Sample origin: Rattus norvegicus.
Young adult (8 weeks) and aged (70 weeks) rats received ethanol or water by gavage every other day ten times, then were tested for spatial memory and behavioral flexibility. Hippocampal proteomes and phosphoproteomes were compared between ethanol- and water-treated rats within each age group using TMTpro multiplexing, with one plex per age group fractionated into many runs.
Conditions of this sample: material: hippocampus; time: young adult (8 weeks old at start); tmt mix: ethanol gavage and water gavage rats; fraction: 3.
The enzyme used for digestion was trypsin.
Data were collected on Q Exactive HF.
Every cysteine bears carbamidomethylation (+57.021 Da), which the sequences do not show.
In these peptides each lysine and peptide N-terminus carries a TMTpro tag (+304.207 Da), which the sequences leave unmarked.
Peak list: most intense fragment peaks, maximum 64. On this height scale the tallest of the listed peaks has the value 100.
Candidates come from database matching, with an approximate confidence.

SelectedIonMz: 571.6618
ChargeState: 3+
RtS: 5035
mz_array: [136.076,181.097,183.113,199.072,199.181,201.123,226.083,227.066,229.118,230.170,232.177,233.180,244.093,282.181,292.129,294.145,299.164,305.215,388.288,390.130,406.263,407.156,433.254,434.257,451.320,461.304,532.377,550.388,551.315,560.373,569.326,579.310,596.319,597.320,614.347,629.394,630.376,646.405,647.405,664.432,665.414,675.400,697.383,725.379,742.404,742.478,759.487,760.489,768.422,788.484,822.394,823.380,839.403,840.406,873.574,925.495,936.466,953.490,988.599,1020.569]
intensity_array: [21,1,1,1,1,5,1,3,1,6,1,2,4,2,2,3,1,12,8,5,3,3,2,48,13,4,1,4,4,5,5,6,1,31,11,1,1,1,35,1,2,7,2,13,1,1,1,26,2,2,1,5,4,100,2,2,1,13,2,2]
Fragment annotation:
* 451.32 = y1 +K
* 550.39 = y2 +V
* 647.41 = y3 +N[Ammonia-loss]
* 760.49 = y4 +L
* 873.57 = y5 +L
* 988.60 = y6 +D
* 434.26 = b1 +E
* 597.32 = b2 +Y
* 725.38 = b3 +Q
* 840.41 = b4 +D
* 953.49 = b5 +L
* 532.38 = y2-H2O
* 629.39 = y3-H2O
* 630.38 = y3-NH3
* 742.48 = y4-H2O
* 579.31 = b2-H2O
* 822.39 = b4-H2O
* 823.38 = b4-NH3
* 936.47 = b5-NH3
* 406.26 = a1
* 569.33 = a2
* 697.38 = a3
* 925.50 = a5
* 201.12 = int DL-CO
* 229.12 = int DL
* 244.09 = int QD
* 292.13 = int YQ
* 407.16 = int YQD
* 136.08 = Y immonium
* 305.22 = intact tag
Top candidate: EYQDLLN[Ammonia-loss]VK (0.75)
Measured neutral mass: 1711.964 Da